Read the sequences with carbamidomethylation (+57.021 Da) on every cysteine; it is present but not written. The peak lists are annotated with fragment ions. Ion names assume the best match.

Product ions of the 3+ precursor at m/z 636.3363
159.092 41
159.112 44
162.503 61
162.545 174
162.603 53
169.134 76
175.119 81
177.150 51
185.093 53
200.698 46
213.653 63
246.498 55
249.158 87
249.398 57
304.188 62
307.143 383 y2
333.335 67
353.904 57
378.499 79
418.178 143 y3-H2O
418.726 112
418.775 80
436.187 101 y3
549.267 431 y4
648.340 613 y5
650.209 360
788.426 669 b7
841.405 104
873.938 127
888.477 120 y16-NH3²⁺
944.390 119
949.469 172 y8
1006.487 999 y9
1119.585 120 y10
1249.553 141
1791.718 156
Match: NKPVVSYIGDSVVLECK
Probability correct: 90%
Theoretical neutral mass: 1905.9870 Da
Error: +0.0 ppm
Bond coverage: 7 of 16
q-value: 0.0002
From protein: Embigin-like (LOC113080831, A0A6P6NI70)
Location: 157-173
Neutral mass: 1905.987 Da
Residues whose order the peaks leave open: N1-Y7, D10-V12, C16-K17

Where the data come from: Taxon: Carassius carassius. Recorded for this sample: material: brain; extract: phosphopeptides (TiO2 enrichment). The proteins were cleaved with trypsin. Spectra from Q Exactive.